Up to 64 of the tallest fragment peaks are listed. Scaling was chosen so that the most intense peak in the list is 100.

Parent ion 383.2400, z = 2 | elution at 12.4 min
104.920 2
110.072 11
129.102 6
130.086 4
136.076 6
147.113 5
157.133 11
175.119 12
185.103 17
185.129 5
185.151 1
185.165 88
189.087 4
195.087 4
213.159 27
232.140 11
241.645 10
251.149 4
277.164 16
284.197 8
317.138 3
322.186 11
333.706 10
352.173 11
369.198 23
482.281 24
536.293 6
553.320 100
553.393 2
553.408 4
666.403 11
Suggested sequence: VIALHGR (almost certain)
PTMs: none | Mass error: -0.3 ppm | Backbone bonds with an ion: 6 of 6 | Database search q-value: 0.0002
Marked peaks:
  110.072 immonium H
  157.133 int IA-CO
  175.119 y1
  185.129 int IA
  185.165 a2
  195.087 int HG
  213.159 b2
  232.140 y2
  241.645 y4(2+)
  251.149 int LH
  277.164 y5(2+)
  284.197 b3
  322.186 int ALH
  333.706 y6(2+)
  352.173 y3-NH3
  369.198 y3
  482.281 y4
  536.293 y5-NH3
  553.320 y5
  666.403 y6

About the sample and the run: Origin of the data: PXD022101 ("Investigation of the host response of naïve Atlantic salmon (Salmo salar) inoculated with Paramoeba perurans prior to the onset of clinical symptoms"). The sample was obtained from Salmo salar. Sample conditions: material: blood serum. Enzyme: trypsin. Instrument used: Q Exactive. Fragmentation used: HCD.